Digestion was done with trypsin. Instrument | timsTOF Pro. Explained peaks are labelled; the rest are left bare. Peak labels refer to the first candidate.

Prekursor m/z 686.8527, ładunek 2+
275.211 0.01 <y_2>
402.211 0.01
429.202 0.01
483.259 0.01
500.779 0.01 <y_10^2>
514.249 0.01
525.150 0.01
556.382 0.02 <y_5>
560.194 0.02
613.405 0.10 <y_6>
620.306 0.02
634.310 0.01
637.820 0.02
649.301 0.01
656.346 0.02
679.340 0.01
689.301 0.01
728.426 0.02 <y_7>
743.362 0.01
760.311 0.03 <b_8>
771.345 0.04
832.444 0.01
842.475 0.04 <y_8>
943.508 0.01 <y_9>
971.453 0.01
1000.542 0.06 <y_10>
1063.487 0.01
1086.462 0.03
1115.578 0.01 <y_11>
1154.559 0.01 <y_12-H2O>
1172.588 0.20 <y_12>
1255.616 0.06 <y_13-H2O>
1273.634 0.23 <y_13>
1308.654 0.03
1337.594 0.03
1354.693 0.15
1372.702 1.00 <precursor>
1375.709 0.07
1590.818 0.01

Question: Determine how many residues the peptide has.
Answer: The peptide has 14 residues.

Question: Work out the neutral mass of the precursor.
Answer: 1371.691 Da, which is the difference m/z − 1.00728 multiplied by 2.

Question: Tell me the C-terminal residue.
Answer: It is lysine (K).

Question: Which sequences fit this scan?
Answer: VTGDGTNDGPALKK (confident, 99%)

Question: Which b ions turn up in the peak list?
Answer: b8.

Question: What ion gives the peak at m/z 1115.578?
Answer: That's y_11 at m/z 1115.578, in other words the last 11 residues (DGTNDGPALKK), charge 1+.

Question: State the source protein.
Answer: Plasma membrane calcium-transporting ATPase 2 (Atp2b2, Q9R0K7), residues 772 to 785; number of other genes with the same peptide: 3.

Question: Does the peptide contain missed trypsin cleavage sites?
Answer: Count: 1. Location: after K13.